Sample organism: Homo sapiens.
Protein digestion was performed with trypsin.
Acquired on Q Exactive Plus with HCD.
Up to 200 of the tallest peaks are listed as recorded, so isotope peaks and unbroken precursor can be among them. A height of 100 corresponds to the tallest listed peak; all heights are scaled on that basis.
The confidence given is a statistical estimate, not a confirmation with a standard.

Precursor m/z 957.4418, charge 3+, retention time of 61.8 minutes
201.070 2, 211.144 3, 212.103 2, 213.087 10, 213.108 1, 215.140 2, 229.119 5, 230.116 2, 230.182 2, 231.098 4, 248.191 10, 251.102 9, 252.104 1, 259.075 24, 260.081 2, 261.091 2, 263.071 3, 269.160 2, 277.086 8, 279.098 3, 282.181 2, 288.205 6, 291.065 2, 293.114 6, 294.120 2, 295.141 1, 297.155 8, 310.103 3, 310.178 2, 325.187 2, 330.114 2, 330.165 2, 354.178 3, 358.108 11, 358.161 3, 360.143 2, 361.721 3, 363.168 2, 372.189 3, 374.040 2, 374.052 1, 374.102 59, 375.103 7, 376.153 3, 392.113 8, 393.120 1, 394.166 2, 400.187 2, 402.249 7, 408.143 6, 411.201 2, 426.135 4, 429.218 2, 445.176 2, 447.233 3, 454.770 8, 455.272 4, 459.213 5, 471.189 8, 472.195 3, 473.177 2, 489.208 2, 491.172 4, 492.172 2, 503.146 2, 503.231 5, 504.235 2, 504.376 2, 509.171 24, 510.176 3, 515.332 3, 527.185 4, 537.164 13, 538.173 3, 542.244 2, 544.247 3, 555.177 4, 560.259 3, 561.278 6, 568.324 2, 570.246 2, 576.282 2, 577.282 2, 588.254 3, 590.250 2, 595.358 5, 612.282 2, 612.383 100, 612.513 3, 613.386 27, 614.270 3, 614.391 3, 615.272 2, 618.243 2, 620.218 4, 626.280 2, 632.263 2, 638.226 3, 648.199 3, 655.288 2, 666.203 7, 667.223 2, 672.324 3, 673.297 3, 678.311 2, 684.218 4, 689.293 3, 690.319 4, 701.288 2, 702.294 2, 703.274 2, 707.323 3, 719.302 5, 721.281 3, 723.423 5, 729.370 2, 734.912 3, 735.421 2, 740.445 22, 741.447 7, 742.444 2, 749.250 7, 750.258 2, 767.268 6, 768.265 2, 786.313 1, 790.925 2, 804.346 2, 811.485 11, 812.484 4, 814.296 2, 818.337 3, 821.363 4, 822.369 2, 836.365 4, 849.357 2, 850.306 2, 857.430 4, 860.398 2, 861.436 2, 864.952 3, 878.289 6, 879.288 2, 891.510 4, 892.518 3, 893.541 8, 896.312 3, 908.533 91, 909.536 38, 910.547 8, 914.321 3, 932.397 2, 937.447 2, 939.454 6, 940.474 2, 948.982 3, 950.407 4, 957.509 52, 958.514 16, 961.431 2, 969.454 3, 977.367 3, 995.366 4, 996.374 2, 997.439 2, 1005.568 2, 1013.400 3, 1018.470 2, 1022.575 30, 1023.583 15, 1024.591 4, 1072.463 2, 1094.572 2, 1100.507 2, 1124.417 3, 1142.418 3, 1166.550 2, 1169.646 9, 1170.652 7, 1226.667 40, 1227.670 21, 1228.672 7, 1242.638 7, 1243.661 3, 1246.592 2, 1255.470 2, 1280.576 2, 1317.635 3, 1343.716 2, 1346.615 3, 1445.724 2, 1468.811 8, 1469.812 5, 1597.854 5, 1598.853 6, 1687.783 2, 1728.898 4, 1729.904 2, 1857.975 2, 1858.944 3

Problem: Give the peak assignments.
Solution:
  211.144 int PL
  212.103 int NP
  213.087 b2-CH4SO+
  229.119 int EV
  231.098 int ET
  251.102 int DY-CO
  252.104 int DY-CO M+1
  259.075 b2-H2O+
  260.081 b2-H2O+ M+1
  261.091 int EM
  263.071 int M[Oxidation]D
  277.086 b2+
  279.098 int DY
  288.205 y2+
  293.114 int YE
  294.120 int YE M+1
  297.155 int PAQ
  325.187 int PLN
  330.165 int TEV
  354.178 int EK[GG]-H2O
  358.161 int EVE
  360.143 int ETE
  372.189 int EK[GG]
  374.102 b3-H2O+
  375.103 b3-H2O+ M+1
  392.113 b3+
  393.120 b3+ M+1
  402.249 y3+
  408.143 int DYE
  411.201 int NPAQ
  426.135 int M[Oxidation]DY
  447.233 int K[GG]GF
  454.770 y8++
  455.272 y8++ M+1
  459.213 int ETEV
  503.231 int MEK[GG]
  504.235 int MEK[GG] M+1
  515.332 y4+
  527.185 a4+
  537.164 b4-H2O+
  555.177 b4+
  561.278 int K[GG]GFN
  576.282 int EK[GG]GF
  577.282 int EK[GG]GF M+1
  595.358 y5-NH3+
  612.383 y5+
  613.386 y5+ M+1
  614.391 y5+ M+2
  620.218 b5-CH4SO+
  666.203 b5-H2O+
  684.218 b5+
  723.423 y6-NH3+
  734.912 y12++
  735.421 y12++ M+1
  740.445 y6+
  741.447 y6+ M+1
  742.444 y6+ M+2
  767.268 b6-H2O+
  768.265 b6-H2O+ M+1
  790.925 y13-NH3++
  811.485 y7+
  812.484 y7+ M+1
  864.952 y14++
  891.510 y8-NH3+
  892.518 y8-NH3+ M+1
  896.312 b7-H2O+
  908.533 y8+
  909.536 y8+ M+1
  910.547 y8+ M+2
  914.321 b7+
  995.366 b8-H2O+
  996.374 b8-H2O+ M+1
  1005.568 y9-NH3+
  1022.575 y9+
  1023.583 y9+ M+1
  1024.591 y9+ M+2
  1124.417 b9-H2O+
  1142.418 b9+
  1169.646 y10+
  1170.652 y10+ M+1
  1226.667 y11+
  1227.670 y11+ M+1
  1228.672 y11+ M+2
  1255.470 b10-H2O+
  1468.811 y12+
  1469.812 y12+ M+1
  1597.854 y13+
  1598.853 y13+ M+1
  1728.898 y14+
  1729.904 y14+ M+1

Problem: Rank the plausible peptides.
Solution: EM[Oxidation]DYETEVEMEK[GG]GFNPAQPLNIR (99%)